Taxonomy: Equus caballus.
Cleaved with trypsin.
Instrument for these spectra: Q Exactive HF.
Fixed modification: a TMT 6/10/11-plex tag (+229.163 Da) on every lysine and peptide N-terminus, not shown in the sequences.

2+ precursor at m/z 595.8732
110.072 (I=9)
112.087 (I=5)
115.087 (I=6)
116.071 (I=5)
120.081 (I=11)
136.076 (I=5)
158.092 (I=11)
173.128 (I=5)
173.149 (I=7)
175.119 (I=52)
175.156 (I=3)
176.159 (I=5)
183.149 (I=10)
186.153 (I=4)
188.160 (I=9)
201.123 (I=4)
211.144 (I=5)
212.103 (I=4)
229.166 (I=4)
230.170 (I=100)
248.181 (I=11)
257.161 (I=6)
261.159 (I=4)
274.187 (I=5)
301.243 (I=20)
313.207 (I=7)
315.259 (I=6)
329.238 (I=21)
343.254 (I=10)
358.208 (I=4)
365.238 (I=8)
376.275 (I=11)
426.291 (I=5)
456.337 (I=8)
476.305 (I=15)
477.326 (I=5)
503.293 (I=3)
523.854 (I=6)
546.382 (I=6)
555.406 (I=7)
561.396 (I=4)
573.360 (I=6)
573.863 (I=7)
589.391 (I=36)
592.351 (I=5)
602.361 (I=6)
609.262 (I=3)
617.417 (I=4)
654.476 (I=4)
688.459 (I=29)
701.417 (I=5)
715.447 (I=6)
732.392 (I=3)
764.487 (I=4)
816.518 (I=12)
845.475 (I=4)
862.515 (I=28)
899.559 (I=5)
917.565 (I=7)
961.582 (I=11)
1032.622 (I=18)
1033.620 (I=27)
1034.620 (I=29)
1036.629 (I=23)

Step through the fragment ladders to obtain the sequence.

The precursor ion at m/z 595.8732 carries charge 2+, so its neutral mass is 1189.732 Da.

y series, read from the C-terminus, beginning at water plus a proton (19.018):
y1 175.119: +156.101 = R
y2 274.187: +99.068 = V
y4 503.293: +229.106 = perhaps Q + T (order unknown)
y5 602.361: +99.068 = V
y6 715.447: +113.086 = L/I
y7 862.515: +147.068 = F
Final y -> MH+: 328.22 = V with the terminal +229.16

The b-ion series, read from the N-terminus, with a start of 1.007 (one proton):
b1 329.238: +328.231 = V with the terminal +229.16
b2 476.305: +147.067 = F
b3 589.391: +113.086 = L/I
b4 688.459: +99.068 = V
b5 816.518: +128.059 = Q
b6 917.565: +101.047 = T
From the final b ion to the whole peptide (MH+ minus water): 255.16 = perhaps R + V (order unknown)

Result: VFLVQTVR, 1189.739 Da (calculated). The steps do not tell L from I, so the letters chosen there are not shown by the ladders.

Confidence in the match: 99%
Fragment assignments: 230.17: cleaved tag; 175.12: y1; 589.39: b3; 688.46: b4; 862.52: y7; 329.24: b1; 301.24: a1; 476.31: b2; 816.52: b5; 120.08: F immonium; 158.09: y1-NH3; 917.57: b6; 715.45: y6; 602.36: y5; 257.16: y2-NH3; 274.19: y2; 899.56: b6-H2O; 112.09: R-NH3 immonium; 561.40: a3; 358.21: y3-NH3; 503.29: y4